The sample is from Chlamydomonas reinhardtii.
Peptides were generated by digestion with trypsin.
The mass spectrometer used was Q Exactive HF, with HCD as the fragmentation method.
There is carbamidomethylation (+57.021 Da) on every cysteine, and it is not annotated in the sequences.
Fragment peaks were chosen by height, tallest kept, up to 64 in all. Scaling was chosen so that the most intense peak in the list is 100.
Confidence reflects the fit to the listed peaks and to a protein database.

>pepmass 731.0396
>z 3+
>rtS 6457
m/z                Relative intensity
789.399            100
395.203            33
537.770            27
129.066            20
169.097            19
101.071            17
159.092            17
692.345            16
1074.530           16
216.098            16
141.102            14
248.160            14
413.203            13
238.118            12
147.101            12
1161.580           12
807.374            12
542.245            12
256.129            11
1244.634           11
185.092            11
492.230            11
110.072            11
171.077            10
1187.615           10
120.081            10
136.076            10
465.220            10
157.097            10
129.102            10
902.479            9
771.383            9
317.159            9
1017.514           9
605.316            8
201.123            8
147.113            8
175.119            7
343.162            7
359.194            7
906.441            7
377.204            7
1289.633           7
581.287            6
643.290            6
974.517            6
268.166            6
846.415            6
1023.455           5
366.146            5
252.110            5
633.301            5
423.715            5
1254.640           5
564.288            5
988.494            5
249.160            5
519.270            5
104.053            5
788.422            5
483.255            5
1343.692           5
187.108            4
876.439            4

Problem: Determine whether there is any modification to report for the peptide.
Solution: Negative.

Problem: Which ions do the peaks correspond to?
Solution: 147.113 is y1 +K, 248.160 is y2 +T, 377.204 is y3 +E, 492.230 is y4 +D, 605.316 is y5 +L, 692.345 is y6 +S, 789.399 is y7 +P, 395.203 is y7 2+, 902.479 is y8 +I, 1017.514 is y9 +D, 1187.615 is y11 +GL, 1244.634 is y12 +G, 1343.692 is y13 +V, 129.066 is b2 +GA, 216.098 is b3 +S, 483.255 is b6 +PAV, 1289.633 is b15, 129.102 is y1-H2O, 359.194 is y3-H2O, 771.383 is y7-H2O, 846.415 is y17-NH3 2+, 101.071 is a2, 141.102 is int(PA-CO), 157.097 is int(VG), 169.097 is int(PA), 185.092 is int(SP), 201.123 is int(SL), 238.118 is int(ASP-H2O), 252.110 is int(HN), 256.129 is int(ASP), 268.166 is int(PAV), 343.162 is int(GGLD), 413.203 is int(DIPS), 519.270 is int(PAVGGH), 542.245 is int(PSLDE), 643.290 is int(PSLDET), 110.072 is immonium H

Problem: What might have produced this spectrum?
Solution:
1) GASPAVGGHNVGGLDIPSLDETK, 0.98